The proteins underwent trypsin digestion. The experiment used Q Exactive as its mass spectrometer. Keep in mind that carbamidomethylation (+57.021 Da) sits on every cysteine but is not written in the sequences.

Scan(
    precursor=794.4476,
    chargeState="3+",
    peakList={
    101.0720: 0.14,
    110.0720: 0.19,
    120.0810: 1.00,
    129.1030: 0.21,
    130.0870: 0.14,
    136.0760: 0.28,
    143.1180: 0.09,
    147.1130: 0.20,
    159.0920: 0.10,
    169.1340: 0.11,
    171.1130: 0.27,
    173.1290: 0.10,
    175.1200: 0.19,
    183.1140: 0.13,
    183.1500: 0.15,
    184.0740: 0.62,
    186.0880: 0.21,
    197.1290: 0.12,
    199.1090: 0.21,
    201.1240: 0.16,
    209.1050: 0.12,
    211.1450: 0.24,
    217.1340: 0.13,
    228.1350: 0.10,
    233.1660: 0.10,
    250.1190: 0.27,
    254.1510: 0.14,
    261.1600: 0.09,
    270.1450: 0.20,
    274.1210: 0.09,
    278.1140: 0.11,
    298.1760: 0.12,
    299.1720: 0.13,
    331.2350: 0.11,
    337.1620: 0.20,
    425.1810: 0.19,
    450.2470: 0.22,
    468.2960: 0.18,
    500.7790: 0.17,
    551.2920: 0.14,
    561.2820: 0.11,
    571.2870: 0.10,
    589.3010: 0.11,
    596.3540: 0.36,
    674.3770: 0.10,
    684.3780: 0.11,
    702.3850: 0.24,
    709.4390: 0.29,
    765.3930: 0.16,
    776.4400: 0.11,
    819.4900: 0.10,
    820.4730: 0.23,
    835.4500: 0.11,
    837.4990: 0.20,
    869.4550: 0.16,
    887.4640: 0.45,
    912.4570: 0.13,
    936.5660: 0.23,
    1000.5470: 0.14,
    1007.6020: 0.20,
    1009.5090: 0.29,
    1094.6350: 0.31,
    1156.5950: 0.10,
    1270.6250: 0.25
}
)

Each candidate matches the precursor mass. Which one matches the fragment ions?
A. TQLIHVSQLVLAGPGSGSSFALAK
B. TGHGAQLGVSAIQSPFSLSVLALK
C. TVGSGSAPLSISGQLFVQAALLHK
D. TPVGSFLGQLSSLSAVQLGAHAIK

Candidate D: TPVGSFLGQLSSLSAVQLGAHAIK. Matching b and y ions: 2 for A, 2 for B, 2 for C and 15 for D.

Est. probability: 99%
Ions assigned:
y1	147.1130
y3	331.2350
y4	468.2960
y6	596.3540
y7	709.4390
y8	837.4990
y9	936.5660
y10	1007.6020
y11	1094.6350
b2	199.1090
b3	298.1760
b6	589.3010
b7	702.3850
b9	887.4640
b10	1000.5470
y1-H2O	129.1030
y1-NH3	130.0870
y8-NH3	820.4730
b6-H2O	571.2870
b7-H2O	684.3780
b9-H2O	869.4550
b12-H2O	1156.5950
a2	171.1130
int. PV-CO	169.1340
int. LS-CO	173.1290
int. LS-H2O	183.1140
int. GQ	186.0880
int. PV	197.1290
int. LS	201.1240
int. AH	209.1050
int. VQ	228.1350
int. FL-CO	233.1660
int. PVG	254.1510
int. FL	261.1600
int. LGQ	299.1720
int. GAHA	337.1620
imm(Q)	101.0720
imm(H)	110.0720
imm(F)	120.0810